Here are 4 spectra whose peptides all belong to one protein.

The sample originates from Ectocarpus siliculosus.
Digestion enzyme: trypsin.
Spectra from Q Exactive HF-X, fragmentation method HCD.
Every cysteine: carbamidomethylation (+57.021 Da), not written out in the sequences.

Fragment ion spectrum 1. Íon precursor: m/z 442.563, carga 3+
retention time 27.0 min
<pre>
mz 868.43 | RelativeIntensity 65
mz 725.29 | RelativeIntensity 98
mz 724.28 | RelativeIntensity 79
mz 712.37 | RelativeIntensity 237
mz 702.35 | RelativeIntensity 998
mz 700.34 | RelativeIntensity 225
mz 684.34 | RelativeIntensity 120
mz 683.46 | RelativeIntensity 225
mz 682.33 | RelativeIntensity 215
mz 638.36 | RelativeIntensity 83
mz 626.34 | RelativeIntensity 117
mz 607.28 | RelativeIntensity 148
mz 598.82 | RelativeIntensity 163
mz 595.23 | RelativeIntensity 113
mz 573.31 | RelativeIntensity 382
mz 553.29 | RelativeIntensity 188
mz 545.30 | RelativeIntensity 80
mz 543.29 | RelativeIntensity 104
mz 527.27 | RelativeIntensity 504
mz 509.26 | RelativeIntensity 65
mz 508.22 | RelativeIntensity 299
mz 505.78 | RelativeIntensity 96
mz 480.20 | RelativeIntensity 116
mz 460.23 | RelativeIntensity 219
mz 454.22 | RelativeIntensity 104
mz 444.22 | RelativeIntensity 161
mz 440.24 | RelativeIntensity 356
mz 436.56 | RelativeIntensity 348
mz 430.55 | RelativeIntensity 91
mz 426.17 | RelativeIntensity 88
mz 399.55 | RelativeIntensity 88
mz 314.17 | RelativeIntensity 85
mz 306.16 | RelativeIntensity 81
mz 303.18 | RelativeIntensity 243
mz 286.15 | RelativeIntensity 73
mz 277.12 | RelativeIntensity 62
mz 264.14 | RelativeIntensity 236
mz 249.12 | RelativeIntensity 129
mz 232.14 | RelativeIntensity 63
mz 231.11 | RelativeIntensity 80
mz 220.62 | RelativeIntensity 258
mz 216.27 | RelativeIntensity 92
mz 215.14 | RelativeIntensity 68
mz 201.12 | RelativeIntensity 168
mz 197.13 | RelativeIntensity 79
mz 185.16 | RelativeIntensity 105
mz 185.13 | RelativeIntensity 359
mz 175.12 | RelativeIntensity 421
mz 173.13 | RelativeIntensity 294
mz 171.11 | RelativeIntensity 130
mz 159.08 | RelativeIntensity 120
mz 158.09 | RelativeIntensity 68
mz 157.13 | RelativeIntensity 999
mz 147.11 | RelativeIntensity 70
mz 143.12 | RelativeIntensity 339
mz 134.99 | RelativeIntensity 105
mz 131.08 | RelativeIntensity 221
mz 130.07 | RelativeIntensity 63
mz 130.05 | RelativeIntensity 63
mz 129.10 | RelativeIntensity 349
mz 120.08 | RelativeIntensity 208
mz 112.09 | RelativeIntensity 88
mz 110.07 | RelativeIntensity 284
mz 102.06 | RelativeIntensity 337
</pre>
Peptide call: EWRVEVSHQR
Est. probability: 99%
Runners-up: none close
Marked peaks: 175.12 [y1+], 303.18 [y2+], 440.24 [y3+], 220.62 [y3++], 527.27 [y4+], 264.14 [y4++], 626.34 [y5+], 505.78 [y8++], 598.82 [y9++], 399.55 [y9+++], 286.15 [b4++], 700.34 [b5+], 158.09 [y1-NH3+], 509.26 [y4-H2O+], 454.22 [b3-H2O+], 553.29 [b4-H2O+], 682.33 [b5-H2O+], 868.43 [b7-H2O+], 102.06 [a1+], 436.56 [precursor-H2O+++], 110.07 [imm. H], 112.09 [imm. R-NH3]

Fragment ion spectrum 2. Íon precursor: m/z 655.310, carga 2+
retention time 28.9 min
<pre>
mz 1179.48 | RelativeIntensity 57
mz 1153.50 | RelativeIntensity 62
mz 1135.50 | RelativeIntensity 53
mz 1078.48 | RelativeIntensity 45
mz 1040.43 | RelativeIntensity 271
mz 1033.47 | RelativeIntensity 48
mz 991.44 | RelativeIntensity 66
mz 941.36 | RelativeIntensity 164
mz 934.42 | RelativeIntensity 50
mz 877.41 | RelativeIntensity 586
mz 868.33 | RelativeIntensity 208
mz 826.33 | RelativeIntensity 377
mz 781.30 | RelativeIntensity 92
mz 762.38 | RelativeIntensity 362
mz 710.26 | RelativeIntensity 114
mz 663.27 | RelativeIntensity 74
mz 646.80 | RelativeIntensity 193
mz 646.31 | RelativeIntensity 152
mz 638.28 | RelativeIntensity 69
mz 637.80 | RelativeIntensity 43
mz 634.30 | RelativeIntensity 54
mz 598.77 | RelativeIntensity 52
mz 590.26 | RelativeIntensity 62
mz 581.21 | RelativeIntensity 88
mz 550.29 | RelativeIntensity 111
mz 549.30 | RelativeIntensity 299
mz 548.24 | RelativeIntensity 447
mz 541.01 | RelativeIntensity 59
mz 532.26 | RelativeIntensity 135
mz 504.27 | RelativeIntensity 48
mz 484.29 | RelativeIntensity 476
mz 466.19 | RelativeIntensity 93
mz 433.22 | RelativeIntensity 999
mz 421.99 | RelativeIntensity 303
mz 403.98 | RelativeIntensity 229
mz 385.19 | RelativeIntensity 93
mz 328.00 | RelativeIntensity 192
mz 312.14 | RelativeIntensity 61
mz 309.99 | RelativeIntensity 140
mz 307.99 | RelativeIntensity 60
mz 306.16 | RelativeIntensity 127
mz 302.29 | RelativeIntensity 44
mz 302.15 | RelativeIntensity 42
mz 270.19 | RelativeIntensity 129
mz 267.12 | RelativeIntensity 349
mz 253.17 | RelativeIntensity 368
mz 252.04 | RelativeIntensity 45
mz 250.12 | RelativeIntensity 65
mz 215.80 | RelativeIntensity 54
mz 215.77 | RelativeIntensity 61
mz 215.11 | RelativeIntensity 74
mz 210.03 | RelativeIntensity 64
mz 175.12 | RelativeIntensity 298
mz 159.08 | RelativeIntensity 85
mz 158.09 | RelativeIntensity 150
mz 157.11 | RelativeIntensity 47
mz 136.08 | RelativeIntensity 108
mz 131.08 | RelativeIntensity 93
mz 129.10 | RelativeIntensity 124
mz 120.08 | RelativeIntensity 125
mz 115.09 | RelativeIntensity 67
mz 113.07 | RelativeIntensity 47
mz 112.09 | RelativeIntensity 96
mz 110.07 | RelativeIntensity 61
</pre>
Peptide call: IRVDYDDGGSGR
Est. probability: 99%
Runners-up: none close
Marked peaks: 175.12 [y1+], 433.22 [y5+], 548.24 [y6+], 663.27 [y7+], 826.33 [y8+], 941.36 [y9+], 1040.43 [y10+], 598.77 [y11++], 270.19 [b2+], 484.29 [b4+], 762.38 [b6+], 877.41 [b7+], 934.42 [b8+], 991.44 [b9+], 1078.48 [b10+], 1135.50 [b11+], 157.11 [y1-H2O+], 158.09 [y1-NH3+], 215.11 [y2-NH3+], 302.15 [y3-NH3+], 590.26 [y11-NH3++], 253.17 [b2-NH3+], 646.31 [precursor-H2O++], 646.80 [precursor-NH3++], 112.09 [imm. R-NH3], 136.08 [imm. Y]

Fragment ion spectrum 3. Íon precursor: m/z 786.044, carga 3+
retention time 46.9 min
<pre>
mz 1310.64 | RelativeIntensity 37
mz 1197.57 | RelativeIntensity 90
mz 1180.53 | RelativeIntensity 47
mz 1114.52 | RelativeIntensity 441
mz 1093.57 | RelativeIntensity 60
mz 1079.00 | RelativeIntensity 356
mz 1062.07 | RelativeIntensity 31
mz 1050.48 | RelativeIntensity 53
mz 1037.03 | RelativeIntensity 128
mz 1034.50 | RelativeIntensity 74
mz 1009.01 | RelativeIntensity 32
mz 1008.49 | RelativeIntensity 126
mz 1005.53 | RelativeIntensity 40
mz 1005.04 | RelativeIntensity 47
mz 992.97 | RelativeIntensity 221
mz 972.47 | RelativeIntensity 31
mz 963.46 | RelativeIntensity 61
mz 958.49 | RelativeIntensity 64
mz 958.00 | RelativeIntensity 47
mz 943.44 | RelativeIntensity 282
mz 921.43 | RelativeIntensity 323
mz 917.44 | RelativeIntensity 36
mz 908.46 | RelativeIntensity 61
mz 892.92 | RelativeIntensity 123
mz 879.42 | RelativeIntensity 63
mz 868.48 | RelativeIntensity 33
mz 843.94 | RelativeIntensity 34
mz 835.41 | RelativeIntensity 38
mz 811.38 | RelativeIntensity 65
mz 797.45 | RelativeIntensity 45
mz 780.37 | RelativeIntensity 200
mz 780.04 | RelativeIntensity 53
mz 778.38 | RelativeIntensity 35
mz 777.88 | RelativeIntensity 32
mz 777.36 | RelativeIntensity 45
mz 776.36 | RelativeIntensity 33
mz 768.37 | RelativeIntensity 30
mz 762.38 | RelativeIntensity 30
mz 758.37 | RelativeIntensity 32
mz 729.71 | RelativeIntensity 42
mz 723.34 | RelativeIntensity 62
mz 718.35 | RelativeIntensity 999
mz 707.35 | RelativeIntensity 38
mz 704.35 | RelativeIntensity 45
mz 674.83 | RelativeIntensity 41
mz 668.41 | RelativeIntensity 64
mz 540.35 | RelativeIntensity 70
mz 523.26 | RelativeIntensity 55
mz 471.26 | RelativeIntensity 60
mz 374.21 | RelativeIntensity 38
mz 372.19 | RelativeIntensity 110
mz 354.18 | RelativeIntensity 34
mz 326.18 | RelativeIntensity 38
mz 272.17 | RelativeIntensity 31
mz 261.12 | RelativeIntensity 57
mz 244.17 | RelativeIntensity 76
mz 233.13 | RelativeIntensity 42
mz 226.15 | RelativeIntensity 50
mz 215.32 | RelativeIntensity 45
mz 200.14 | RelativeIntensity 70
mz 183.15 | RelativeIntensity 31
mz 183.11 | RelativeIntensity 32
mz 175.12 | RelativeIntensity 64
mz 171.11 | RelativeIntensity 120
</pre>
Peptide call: KAGDVTYADVRGDEGVAEFSNR
Est. probability: 98%
Runners-up: none close
Marked peaks: 175.12 [y1+], 723.34 [y6+], 879.42 [y8+], 1008.49 [y9+], 1180.53 [y11+], 718.35 [y13++], 811.38 [y15++], 892.92 [y16++], 943.44 [y17++], 992.97 [y18++], 1050.48 [y19++], 1079.00 [y20++], 1114.52 [y21++], 200.14 [b2+], 372.19 [b4+], 471.26 [b5+], 921.43 [b9+], 674.83 [b13++], 917.44 [b18++], 183.11 [b2-NH3+], 354.18 [b4-H2O+], 780.04 [precursor-H2O+++], 780.37 [precursor-NH3+++]
Probably co-isolated: AVIGTVELAKEEM(+15.99)TAEGAPKAPK [z=3] - 171.11 [b2+], 244.17 [y2+], 540.35 [y5+], 668.41 [y7+], 797.45 [y8+], 868.48 [y9+]

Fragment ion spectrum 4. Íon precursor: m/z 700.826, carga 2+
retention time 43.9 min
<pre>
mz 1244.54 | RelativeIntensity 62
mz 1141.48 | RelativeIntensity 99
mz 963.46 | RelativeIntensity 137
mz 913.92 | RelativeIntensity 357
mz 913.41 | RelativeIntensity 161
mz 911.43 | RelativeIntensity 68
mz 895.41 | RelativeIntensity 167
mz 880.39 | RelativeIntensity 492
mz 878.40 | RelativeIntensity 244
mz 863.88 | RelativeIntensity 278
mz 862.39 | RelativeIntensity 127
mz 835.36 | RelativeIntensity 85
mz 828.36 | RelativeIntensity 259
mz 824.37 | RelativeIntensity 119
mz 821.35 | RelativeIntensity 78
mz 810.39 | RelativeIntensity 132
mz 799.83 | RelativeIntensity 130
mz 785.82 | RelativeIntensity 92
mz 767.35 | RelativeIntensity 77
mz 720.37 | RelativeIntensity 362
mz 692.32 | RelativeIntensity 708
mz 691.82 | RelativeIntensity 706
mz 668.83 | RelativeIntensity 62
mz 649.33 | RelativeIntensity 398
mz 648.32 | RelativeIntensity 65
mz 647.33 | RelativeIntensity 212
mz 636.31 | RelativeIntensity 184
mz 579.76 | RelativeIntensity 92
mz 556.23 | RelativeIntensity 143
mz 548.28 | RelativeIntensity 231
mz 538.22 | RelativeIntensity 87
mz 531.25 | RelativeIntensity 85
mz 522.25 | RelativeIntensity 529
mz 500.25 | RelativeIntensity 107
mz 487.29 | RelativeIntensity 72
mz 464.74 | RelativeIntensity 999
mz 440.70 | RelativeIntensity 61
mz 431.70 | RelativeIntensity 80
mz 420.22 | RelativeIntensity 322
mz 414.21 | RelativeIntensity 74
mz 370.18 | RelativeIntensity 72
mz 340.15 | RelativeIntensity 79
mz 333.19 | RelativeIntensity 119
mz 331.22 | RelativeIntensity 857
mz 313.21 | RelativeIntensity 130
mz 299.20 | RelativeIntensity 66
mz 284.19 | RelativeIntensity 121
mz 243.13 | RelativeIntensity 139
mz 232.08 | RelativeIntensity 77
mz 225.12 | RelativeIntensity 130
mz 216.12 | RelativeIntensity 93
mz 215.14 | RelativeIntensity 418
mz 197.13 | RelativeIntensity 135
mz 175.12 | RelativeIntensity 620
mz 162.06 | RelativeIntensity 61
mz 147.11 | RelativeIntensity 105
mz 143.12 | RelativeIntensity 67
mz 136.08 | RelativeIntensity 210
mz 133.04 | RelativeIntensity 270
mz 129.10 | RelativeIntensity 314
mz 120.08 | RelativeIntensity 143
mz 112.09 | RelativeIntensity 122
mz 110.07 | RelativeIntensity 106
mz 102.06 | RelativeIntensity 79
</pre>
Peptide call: ELDDTYFADRR
Est. probability: 99%
Runners-up: none close
Marked peaks: 175.12 [y1+], 331.22 [y2+], 414.21 [y6++], 464.74 [y7++], 522.25 [y8++], 579.76 [y9++], 636.31 [y10++], 243.13 [b2+], 313.21 [y2-H2O+], 647.33 [y5-NH3+], 810.39 [y6-NH3+], 911.43 [y7-NH3+], 1141.48 [y9-NH3+], 225.12 [b2-H2O+], 340.15 [b3-H2O+], 556.23 [b5-H2O+], 102.06 [a1+], 215.14 [a2+], 691.82 [precursor-H2O++], 112.09 [imm. R-NH3], 120.08 [imm. F], 136.08 [imm. Y], 692.32 [precursor-H2O++ M+1]

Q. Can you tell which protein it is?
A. Similar to arginine/serine-rich splicing factor 7 (Esi_0638_0002, D7G5E4).

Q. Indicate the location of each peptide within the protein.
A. EWRVEVSHQR (72-81), KAGDVTYADVRGDEGVAEFSNR (147-168), ELDDTYFADRR (177-187), IRVDYDDGGSGR (188-199).

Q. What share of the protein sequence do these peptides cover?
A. The protein has 249 residues and they cover 55 of them (22%).